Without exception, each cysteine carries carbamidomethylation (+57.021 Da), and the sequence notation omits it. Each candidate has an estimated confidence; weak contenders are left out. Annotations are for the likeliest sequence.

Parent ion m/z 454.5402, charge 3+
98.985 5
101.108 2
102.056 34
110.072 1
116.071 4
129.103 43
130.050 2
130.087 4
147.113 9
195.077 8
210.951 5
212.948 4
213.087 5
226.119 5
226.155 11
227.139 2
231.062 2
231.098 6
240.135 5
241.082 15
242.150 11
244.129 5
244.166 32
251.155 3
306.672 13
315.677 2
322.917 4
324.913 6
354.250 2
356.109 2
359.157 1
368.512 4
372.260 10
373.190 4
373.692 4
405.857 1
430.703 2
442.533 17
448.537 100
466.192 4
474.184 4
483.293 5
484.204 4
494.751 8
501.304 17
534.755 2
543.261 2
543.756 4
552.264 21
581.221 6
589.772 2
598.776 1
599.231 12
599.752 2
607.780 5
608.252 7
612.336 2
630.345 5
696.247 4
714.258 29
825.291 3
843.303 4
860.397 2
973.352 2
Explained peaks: y1 147.11, y2 244.17, y3 372.26, y4 501.30, y4++ 251.16, y5 630.35, y5++ 315.68, y6++ 373.19, y7 860.40, y7++ 430.70, y8++ 494.75, y9++ 552.26, y9+++ 368.51, b10++ 608.25, y1-H2O 129.10, y1-NH3 130.09, y2-H2O 226.16, y2-NH3 227.14, y3-H2O 354.25, y4-H2O 483.29, y4-H2O++ 242.15, y5-H2O 612.34, y5-H2O++ 306.67, y9-H2O++ 543.26, y9-NH3++ 543.76, y10-H2O++ 607.78, b2-H2O 241.08, b3-H2O 356.11, b4-H2O 484.20, b5-H2O 599.23, b6-H2O 714.26, b7-H2O 843.30, a1 102.06, a2 231.10, precursor-H2O+++ 448.54, int DD 231.06, int DK 244.13, int DKD 359.16, int DKDD 474.18, immonium K 101.11
Top candidate: EEDKDDEEKPK
Conf.: high, 99%
Chemical formula: C55H88N14O26
Calculated mass: 1360.5994 Da
Neutral mass: 1360.599 Da
Stretches of unproven order: none

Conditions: The sample was obtained from Homo sapiens. Fragmentation | HCD.